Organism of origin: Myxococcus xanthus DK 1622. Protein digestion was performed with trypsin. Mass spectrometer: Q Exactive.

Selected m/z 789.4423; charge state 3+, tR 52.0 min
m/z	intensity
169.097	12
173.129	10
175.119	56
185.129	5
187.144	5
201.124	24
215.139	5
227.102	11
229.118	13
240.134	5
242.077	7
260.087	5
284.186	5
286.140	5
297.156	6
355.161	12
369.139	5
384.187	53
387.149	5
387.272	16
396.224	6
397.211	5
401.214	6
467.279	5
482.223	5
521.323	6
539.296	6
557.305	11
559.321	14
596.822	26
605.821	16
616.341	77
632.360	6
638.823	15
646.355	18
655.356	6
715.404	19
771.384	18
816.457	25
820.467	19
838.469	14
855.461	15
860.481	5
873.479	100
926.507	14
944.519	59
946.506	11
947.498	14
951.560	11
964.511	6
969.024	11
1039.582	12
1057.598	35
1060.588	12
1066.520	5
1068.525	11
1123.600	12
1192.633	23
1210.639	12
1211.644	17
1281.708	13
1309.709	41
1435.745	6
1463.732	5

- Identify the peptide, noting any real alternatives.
  - EVATRPALLGDSVIAGTVGGDLVR (prob. 99%)

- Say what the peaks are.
  y9 (873.48); y6 (616.34); y10 (944.52); y1 (175.12); b13 (1309.71); y11 (1057.60); b12-H2O²⁺ (596.82); y8 (816.46); a2 (201.12); b12-H2O (1192.63); y7 (715.40); b8-H2O (820.47); b13-H2O²⁺ (646.36); b12 M+1 (1211.64); b12²⁺ (605.82); y3 (387.27); y9-H2O (855.46); y10-H2O (926.51); y5 (559.32); b8 (838.47); a13 (1281.71); b2 (229.12); y11-H2O (1039.58); b12 (1210.64); int PA (169.10); y22-H2O²⁺ (1060.59); b11 (1123.60); b5 (557.31); b9 (951.56); int GDS-H2O (242.08); b13²⁺ (655.36); b5-H2O (539.30); b9-H2O²⁺ (467.28); int AL (185.13); int GDS (260.09); int LGD (286.14)

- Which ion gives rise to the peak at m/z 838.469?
  Assignment for m/z 838.469: b8, i.e. the first 8 residues (EVATRPAL), charge 1+.

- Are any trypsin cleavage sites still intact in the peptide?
  No.

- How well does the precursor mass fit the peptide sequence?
  Computed m/z 789.4395, giving +3.6 ppm error.